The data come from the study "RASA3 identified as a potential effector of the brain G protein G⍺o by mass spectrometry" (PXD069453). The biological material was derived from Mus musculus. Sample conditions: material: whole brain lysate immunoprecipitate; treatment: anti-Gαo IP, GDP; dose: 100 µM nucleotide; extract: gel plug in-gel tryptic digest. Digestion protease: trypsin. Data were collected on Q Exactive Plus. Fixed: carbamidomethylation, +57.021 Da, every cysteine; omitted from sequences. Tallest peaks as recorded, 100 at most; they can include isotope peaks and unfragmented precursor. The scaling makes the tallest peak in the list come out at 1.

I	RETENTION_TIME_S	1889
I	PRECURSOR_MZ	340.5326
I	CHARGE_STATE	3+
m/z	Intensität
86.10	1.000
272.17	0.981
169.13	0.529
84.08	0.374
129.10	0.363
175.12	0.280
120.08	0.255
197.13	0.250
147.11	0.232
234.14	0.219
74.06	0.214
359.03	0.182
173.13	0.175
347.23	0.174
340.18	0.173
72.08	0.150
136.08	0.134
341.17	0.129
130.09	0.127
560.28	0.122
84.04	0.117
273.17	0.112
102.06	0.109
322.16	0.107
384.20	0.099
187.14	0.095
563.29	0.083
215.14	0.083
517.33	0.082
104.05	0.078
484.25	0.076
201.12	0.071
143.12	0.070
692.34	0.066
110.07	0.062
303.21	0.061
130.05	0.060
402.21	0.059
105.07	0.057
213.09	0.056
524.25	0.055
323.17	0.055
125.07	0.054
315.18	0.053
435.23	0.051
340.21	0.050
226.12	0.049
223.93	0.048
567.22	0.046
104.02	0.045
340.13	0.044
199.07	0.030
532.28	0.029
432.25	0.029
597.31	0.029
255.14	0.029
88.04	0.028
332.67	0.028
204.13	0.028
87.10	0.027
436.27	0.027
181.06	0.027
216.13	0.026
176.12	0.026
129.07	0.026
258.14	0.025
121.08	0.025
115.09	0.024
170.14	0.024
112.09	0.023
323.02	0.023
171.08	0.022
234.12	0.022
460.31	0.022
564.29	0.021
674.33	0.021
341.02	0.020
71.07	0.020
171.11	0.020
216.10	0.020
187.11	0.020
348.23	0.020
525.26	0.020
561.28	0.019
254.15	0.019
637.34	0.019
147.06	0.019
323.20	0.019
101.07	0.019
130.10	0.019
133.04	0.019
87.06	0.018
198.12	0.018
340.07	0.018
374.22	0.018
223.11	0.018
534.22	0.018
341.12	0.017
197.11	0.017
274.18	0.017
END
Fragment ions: 86.10 [imm L/I]; 84.08 [imm K-NH3]; 129.10 [y1-H2O+]; 147.11 [y1+]; 234.14 [y2+]; 74.06 [y1++]; 347.23 [y3+]; 130.09 [y1-NH3+]; 560.28 [b6+]; 384.20 [b4-H2O+]; 517.33 [y5+]; 402.21 [b4+]; 315.18 [b3+]; 532.28 [a6+]; 87.10 [imm L/I isotope]; 216.13 [y2-H2O+]; 112.09 [imm R-NH3]; 460.31 [y4+]; 348.23 [y3+ isotope]; 561.28 [b6+ isotope]; 374.22 [a4+]
Leading candidate: RGTSTGIISK
Reliability: almost certain, 99%
Calculated monoisotopic mass: 1018.5771 Da
Precursor error: -1.1 ppm
Explained intensity: 35%
Cleavages seen: 7 of 9
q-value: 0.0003
Precursor neutral mass: 1018.576 Da